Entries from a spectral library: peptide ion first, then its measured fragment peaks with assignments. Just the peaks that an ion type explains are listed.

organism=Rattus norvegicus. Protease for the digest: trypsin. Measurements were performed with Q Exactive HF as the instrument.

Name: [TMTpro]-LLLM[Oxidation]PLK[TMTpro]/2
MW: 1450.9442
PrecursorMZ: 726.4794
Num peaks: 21
305.215 216 intact tag
390.304 179 a1
418.299 587 b1
451.320 427 y1
503.388 67 a2
531.383 491 b2
564.404 58 y2
616.472 85 a3
644.467 545 b3
661.457 999 y3
717.475 28 precursor-H2O²⁺
744.495 454 y4-CH4SO
791.502 268 b4
808.492 92 y4
857.579 194 y5-CH4SO
921.575 47 y5
937.640 73 b6-CH4SO
970.663 216 y6-CH4SO
1001.640 38 b6
1034.661 61 y6
1451.957 412 precursor
Assignment confidence: 0.99

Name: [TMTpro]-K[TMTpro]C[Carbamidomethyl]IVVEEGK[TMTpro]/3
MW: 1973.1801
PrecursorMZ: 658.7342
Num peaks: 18
305.215 224 intact tag
451.320 231 y1
508.341 271 y2
637.385 230 y3
737.516 129 b1
766.427 384 y4
865.496 395 y5
897.548 242 b2
964.564 209 y6
982.637 297 a3
1010.632 480 b3
1081.707 134 a4
1109.700 625 b4
1208.769 281 b5
1237.680 148 y8
1337.812 259 b6
1466.854 177 b7
1974.189 999 precursor
Assignment confidence: 0.99